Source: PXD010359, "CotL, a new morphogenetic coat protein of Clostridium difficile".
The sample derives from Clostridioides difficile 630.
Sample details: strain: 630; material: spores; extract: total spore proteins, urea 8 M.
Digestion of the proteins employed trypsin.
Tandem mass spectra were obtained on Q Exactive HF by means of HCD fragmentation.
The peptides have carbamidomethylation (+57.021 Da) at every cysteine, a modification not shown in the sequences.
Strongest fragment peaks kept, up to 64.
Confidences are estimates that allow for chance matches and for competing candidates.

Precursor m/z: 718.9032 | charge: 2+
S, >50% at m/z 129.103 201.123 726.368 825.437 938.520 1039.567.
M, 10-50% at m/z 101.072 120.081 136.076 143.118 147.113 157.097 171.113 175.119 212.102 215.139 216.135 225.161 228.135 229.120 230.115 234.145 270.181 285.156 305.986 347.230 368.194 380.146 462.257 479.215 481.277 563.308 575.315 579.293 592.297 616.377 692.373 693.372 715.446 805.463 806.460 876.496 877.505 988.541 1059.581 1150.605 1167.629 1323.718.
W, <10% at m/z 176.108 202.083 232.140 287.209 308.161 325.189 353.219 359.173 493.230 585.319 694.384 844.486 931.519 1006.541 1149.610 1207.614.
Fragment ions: y1 +K at 147.113; y2 +S at 234.145; y3 +I at 347.230; y4 +D at 462.257; y5 +T at 563.308; y6 +Y at 726.368; y7 +V at 825.437; y8 +I at 938.520; y9 +T at 1039.567; y10 +Q at 1167.629; y12 +GV at 1323.718; b2 +IG at 171.113; b3 +V at 270.181; y1-H2O at 129.103; y2-H2O at 216.135; y10-H2O at 1149.610; y10-NH3 at 1150.605; y10-H2O++ at 575.315; b5-H2O at 481.277; a2 at 143.118; int GV at 157.097; int IS at 201.123; int QT-H2O at 212.102; int TI at 215.139; int VQ at 228.135; int DI at 229.120; int QT at 230.115; int GVQ at 285.156; int YTD at 380.146; int VYTD at 479.215; int YTDI at 493.230; imm(Q) at 101.072; imm(Y) at 136.076
Candidates, best first:
1. IGVQTIVYTDISK, 0.99
Error: -0.3 ppm | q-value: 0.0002 | Observed mass: 1435.792 Da